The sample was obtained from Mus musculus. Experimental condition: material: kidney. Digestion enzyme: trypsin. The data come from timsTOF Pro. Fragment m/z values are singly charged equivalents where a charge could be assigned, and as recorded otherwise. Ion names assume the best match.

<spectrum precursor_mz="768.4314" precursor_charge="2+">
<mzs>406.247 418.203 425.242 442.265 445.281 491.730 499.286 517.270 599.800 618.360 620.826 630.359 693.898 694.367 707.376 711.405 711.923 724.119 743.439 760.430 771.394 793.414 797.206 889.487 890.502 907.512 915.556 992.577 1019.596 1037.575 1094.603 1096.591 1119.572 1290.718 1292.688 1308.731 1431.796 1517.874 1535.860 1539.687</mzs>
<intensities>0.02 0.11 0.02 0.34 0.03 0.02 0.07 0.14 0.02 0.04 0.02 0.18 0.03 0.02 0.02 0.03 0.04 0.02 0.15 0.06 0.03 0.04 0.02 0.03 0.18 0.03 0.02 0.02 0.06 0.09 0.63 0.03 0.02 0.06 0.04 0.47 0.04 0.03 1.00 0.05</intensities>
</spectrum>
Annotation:
418.203,y4
425.242,b3-NH3
442.265,b3
499.286,b4
517.270,y5
630.359,y6
711.405,y12++
743.439,y7
793.414,b6
889.487,b7-NH3
890.502,y8
1019.596,b8
1037.575,y9
1094.603,y10
1290.718,y11-H2O
1308.731,y11
1535.860,p
Putative IDs:
#1 NLK[hydroxyisobutyryl]GFFLLVEGGR (90%)
Chemical formula: C72H114N18O19
Error: -1.6 ppm
Explained intensity: 85%
Backbone bonds with an ion: 9 of 12
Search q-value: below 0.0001
From protein: Alkaline phosphatase, tissue-nonspecific isozyme (Alpl, P09242)
Residues: 323-335
Species: Mus musculus
Residues whose order the peaks leave open: E10-R13